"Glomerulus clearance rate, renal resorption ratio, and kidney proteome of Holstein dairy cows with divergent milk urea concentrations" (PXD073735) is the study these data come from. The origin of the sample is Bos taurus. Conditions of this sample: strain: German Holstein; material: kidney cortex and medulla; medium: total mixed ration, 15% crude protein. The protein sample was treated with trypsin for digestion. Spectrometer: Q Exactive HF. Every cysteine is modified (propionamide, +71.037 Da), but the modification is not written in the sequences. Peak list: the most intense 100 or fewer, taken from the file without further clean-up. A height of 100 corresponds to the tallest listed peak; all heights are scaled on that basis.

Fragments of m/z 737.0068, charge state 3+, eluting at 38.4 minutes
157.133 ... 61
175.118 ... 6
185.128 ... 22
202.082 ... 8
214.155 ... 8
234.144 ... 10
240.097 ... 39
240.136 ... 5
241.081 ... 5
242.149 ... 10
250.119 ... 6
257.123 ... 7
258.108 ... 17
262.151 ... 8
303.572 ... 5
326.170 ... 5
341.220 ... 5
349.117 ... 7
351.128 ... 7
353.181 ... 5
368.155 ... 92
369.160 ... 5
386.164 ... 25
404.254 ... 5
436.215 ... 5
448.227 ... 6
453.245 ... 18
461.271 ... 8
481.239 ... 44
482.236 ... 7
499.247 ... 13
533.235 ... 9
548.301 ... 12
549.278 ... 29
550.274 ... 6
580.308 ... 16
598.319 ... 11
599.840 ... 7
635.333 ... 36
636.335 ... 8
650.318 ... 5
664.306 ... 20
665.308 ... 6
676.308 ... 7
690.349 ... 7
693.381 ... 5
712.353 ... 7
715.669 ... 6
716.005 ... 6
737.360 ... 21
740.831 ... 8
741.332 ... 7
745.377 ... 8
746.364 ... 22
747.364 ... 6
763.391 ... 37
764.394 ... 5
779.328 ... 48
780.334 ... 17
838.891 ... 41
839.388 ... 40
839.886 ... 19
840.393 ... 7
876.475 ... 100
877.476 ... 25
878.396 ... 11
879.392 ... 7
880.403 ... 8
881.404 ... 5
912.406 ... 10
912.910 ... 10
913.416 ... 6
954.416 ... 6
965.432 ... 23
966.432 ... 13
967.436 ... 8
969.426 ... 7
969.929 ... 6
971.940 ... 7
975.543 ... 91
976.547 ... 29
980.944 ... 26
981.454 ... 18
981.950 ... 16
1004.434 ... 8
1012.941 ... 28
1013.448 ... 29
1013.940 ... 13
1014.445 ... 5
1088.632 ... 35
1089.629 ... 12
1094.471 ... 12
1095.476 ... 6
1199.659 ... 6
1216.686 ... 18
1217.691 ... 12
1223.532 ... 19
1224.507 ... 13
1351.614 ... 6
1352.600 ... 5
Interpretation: ALSNM[+15.9949]PVEKEESVDDTWSR (0.99)
Molecular formula: C92H145N25O36S
Precursor error: -0.9 ppm
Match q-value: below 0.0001
Source protein: Aminopeptidase (ENPEP, F1MEM5)
Species: Bos taurus
Measured neutral mass: 2207.999 Da
Peak labels: a2 at 157.13, y1 at 175.12, b2 at 185.13, y2 at 262.15, internal PVE at 326.17, internal SNM[+15.9949] at 349.12, y3 at 448.23, b5 at 533.24, y4 at 549.28, y5 at 664.31, y5 isotope at 665.31, y11++ at 676.31, internal PVEKEE at 712.35, p-CH4SO+++ at 715.67, p-CH4SO+++ isotope at 716.01, y12++ at 740.83, y12++ isotope at 741.33, y6 at 779.33, y6 isotope at 780.33, y14++ at 838.89, y14++ isotope at 839.39, y14++ 2nd isotope at 839.89, y14++ 3rd isotope at 840.39, y7 at 878.40, y7 isotope at 879.39, y15-CH4SO++ at 880.40, y15++ at 912.41, y15++ isotope at 912.91, y15++ 2nd isotope at 913.42, y8 at 965.43, y8 isotope at 966.43, y8 2nd isotope at 967.44, y16++ at 969.43, y16++ isotope at 969.93, y17-CH4SO++ at 980.94, y17-CH4SO++ isotope at 981.45, y17-CH4SO++ 2nd isotope at 981.95, y17-NH3++ at 1004.43, y17++ at 1012.94, y17++ isotope at 1013.45, y9 at 1094.47, y9 isotope at 1095.48, y10 at 1223.53, y11 at 1351.61
Probable co-eluting peptide: EQQIVIQSSGGLSK (2+), giving y2 at 234.14, b2 at 258.11, b3 at 386.16, y5 at 461.27, b4 at 499.25, y6 at 548.30, b5 at 598.32, y7 at 635.33, y8 at 763.39, y9 at 876.48, y10 at 975.54, y11 at 1088.63, y12 at 1216.69